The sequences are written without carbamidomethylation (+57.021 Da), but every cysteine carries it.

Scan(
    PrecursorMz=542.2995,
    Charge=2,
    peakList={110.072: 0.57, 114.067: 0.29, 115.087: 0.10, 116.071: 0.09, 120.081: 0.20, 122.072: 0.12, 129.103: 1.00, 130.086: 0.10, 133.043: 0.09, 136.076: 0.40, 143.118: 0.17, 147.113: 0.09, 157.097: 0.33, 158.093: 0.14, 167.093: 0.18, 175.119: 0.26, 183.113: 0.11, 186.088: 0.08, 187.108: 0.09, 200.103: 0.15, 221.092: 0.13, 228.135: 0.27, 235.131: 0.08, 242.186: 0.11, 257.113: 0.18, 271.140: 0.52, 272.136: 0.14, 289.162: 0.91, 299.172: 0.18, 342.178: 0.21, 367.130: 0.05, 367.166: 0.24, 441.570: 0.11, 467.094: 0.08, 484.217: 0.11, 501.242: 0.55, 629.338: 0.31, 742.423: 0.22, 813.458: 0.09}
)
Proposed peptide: (+43.01)-LNALKPDNR
Confidence: 90%
Mods: carbamylation on the N-terminus
Formula: C45H78N16O15
Precursor error: +1.1 ppm
Share of listed intensity explained: 57%
Backbone bonds with an ion: 7 of 8
Measured neutral mass: 1082.584 Da
Order not fixed by the main ion series: P6-D7
Annotation: a1 129.103, y2 289.162, y4 501.242, b2 271.140, b1 157.097, y5 629.338, y1 175.119, y6 742.423, b3 342.178, int NAL 299.172, y1-NH3 158.093, y2-NH3 272.136, int LK 242.186, y4-NH3 484.217, y7 813.458, int NA 186.088

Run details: Enzyme used for proteolysis: trypsin.